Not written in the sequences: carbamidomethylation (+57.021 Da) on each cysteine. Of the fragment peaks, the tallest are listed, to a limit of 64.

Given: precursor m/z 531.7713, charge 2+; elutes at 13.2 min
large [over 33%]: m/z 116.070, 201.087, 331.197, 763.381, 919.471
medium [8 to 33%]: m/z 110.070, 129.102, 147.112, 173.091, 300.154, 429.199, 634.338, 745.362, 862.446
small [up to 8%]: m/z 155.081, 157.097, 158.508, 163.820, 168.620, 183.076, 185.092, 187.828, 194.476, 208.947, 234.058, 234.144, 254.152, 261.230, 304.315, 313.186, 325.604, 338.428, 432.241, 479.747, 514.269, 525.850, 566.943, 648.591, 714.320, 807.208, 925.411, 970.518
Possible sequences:
- (ac)-TGVETTTPSK (confidence 99%)
Molecular formula: C44H75N11O19 | Monoisotopic mass: 1061.5241 Da | Precursor error: +3.7 ppm | Intensity explained: 80% | Neutral mass: 1061.528 Da
Annotation: 116.070 is a1; 129.102 is y1-H2O; 147.112 is y1; 157.097 is int GV; 173.091 is a2; 183.076 is b2-H2O; 185.092 is int PS; 201.087 is b2; 234.144 is y2; 300.154 is b3; 313.186 is y3-H2O; 331.197 is y3; 429.199 is b4; 432.241 is y4; 634.338 is y6; 763.381 is y7; 862.446 is y8; 919.471 is y9

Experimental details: Origin (species): Homo sapiens. The experiment used HCD for fragmentation.